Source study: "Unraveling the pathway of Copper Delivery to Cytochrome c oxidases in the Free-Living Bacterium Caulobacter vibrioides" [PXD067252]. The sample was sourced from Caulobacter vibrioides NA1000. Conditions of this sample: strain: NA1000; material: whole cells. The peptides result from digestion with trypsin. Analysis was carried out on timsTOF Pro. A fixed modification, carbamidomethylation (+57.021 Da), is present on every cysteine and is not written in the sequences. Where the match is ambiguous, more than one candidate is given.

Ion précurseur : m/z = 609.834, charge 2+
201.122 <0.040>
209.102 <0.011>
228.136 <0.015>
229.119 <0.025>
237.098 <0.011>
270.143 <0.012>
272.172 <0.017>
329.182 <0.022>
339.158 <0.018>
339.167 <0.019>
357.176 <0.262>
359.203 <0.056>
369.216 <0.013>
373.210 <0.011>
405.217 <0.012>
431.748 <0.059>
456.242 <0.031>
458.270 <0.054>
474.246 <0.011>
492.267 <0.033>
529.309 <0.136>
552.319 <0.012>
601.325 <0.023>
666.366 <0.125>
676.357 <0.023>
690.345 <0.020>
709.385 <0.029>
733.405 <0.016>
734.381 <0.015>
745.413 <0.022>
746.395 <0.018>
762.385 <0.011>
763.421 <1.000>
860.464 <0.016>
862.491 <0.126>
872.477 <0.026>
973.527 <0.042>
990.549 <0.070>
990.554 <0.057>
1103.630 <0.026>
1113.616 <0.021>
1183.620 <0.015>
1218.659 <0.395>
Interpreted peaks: 272.172: y2, 359.203: y3, 458.270: y4, 529.309: y5, 666.366: y6, 763.421: y7, 862.491: y8, 431.748: y8^2+, 990.549: y9, 1103.630: y10, 552.319: y10^2+, 229.119: b2, 357.176: b3, 456.242: b4, 860.464: b8, 474.246: b9^2+, 745.413: y7-H2O, 746.395: y7-NH3, 373.210: y7-H2O^2+, 973.527: y9-NH3, 339.167: b3-H2O, 201.122: a2, 329.182: a3, 601.325: precursor-NH3^2+, 1218.659: precursor, 209.102: int(HA)
Possible sequences:
1. DLQVPHAVSPR (very strong, 99%)
Modified residues: none
Formula: C53H87N17O16
Monoisotopic mass: 1217.6517 Da
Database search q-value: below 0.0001
Residues whose order the peaks leave open: P10-R11